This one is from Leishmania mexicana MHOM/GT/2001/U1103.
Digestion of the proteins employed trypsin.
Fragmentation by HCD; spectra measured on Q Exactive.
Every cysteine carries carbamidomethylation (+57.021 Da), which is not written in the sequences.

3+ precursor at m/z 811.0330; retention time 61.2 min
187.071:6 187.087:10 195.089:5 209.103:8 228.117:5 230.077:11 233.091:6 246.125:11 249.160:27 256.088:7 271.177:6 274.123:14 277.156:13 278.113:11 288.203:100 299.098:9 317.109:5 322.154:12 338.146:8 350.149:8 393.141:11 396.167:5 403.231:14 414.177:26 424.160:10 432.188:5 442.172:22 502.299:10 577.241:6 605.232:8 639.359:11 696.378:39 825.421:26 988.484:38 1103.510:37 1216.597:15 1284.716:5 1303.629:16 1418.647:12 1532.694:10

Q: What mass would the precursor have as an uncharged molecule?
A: 2430.077 Da, i.e. (m/z − 1.00728) × 3.

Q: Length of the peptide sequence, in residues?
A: Length: 20 residues.

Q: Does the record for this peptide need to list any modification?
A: No.

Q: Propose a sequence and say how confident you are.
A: EGSWYLYNDSLDYEGHVDLR - 99%

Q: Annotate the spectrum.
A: y2 288.203, y6 696.378, y8 988.484, y9 1103.510, internal-YL-CO 249.160, y7 825.421, b4-H2O 442.172, y11 1303.629, y10 1216.597, y3 403.231, internal-YL 277.156, y12 1418.647, internal-WY-CO 322.154, internal-ND 230.077, internal-YND 393.141, y5 639.359, internal-YN 278.113, y4 502.299, y13 1532.694, internal-NDS-H2O 299.098, b5-H2O 605.232, internal-WY 350.149, y2-NH3 271.177, b2 187.071, internal-NDS 317.109, internal-GH 195.089

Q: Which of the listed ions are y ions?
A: y2, y3, y4, y5, y6, y7, y8, y9, y10, y11, y12 and y13.

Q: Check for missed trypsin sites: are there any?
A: No missed sites.

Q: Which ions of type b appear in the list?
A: b2.

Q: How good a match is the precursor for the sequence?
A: Expected m/z 811.0327; deviation +0.3 ppm.